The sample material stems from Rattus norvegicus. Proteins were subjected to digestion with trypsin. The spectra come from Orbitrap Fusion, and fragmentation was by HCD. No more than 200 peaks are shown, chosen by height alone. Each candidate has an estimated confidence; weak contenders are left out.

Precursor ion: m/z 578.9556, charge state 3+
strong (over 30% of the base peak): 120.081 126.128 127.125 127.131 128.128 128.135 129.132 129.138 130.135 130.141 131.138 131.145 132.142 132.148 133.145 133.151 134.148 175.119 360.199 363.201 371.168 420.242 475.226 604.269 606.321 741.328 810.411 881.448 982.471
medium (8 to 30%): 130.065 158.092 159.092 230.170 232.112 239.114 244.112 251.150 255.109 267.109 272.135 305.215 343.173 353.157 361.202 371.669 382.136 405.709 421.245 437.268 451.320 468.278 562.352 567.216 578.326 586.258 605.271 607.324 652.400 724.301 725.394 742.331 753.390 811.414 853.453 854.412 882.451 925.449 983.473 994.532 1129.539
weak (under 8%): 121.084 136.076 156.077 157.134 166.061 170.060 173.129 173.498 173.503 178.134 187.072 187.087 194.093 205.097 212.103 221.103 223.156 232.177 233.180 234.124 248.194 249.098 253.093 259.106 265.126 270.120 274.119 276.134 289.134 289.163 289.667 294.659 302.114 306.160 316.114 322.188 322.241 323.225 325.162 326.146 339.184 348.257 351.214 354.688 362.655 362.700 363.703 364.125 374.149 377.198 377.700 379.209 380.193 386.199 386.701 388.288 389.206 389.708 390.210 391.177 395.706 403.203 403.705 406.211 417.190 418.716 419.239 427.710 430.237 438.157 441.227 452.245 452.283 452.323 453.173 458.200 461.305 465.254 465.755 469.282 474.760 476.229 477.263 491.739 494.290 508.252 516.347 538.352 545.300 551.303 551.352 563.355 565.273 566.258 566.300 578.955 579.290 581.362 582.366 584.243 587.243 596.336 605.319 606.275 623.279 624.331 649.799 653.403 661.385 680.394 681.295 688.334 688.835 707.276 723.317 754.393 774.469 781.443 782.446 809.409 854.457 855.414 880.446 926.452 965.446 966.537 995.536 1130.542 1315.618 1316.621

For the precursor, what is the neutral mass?
It is 1733.845 Da, since (m/z − 1.00728) × 3 gives that value.

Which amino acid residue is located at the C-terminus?
It is arginine (R).

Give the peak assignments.
  175.119 y(1)
  289.163 y(2)
  360.199 y(3)
  475.226 y(4)
  604.269 y(5)
  741.328 y(6)
  371.168 y(6)++
  854.412 y(7)
  427.710 y(7)++
  925.449 y(8)
  982.471 y(9)
  491.739 y(9)++
  1129.539 y(10)
  565.273 y(10)++
  1315.618 y(11)
  420.242 b(1)
  606.321 b(2)
  753.390 b(3)
  810.411 b(4)
  881.448 b(5)
  994.532 b(6)
  566.300 b(7)++
  688.334 b(9)++
  158.092 y(1)-NH3
  272.135 y(2)-NH3
  343.173 y(3)-NH3
  458.200 y(4)-NH3
  586.258 y(5)-H2O
  587.243 y(5)-NH3
  723.317 y(6)-H2O
  724.301 y(6)-NH3
  362.655 y(6)-NH3++
  965.446 y(9)-NH3
  649.799 y(11)-NH3++
  725.394 a(3)
  853.453 a(5)
  966.537 a(6)
  578.955 precursor+++
  187.072 internal DA
  205.097 internal FG
  223.156 internal LH-CO
  239.114 internal HE-CO
  249.098 internal HE-H2O
  251.150 internal LH
  267.109 internal HE
  276.134 internal FGA
  316.114 internal EDA
  322.188 internal ALH
  364.125 internal HED-H2O
  379.209 internal GALH
  380.193 internal LHE
  382.136 internal HED
  391.177 internal WFG
  453.173 internal HEDA
  120.081 imm(F)
  159.092 imm(W)
  305.215 tag ion
  126.128 reporter ion
  127.125 reporter ion
  127.131 reporter ion
  128.128 reporter ion
  128.135 reporter ion
  129.132 reporter ion
  129.138 reporter ion
  130.135 reporter ion
  130.141 reporter ion
  131.138 reporter ion
  131.145 reporter ion
  132.142 reporter ion
  132.148 reporter ion
  133.145 reporter ion
  133.151 reporter ion
  134.148 reporter ion
  121.084 imm(F) isotope
  361.202 y(3) isotope
  371.669 y(6)++ isotope
  421.245 b(1) isotope
  476.229 y(4) isotope
  579.290 precursor+++ isotope
  605.271 y(5) isotope
  606.275 y(5) 2nd isotope
  607.324 b(2) isotope
  688.835 b(9)++ isotope
  742.331 y(6) isotope
  754.393 b(3) isotope
  811.414 b(4) isotope
  854.457 a(5) isotope
  855.414 y(7) isotope
  882.451 b(5) isotope
  926.452 y(8) isotope
  983.473 y(9) isotope
  995.536 b(6) isotope
  1130.542 y(10) isotope
  1316.621 y(11) isotope

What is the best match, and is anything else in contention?
[TMTpro]-DWFGALHEDANR [0.99]

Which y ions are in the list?
y1, y2, y3, y4, y5, y6, y7, y8, y9, y10 and y11.

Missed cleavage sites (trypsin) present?
None present.

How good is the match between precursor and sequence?
Error +0.2 ppm vs. calculated m/z 578.9555.

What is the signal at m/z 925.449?
m/z 925.449 is identified as y(8), representing the last 8 residues (ALHEDANR), charge 1+.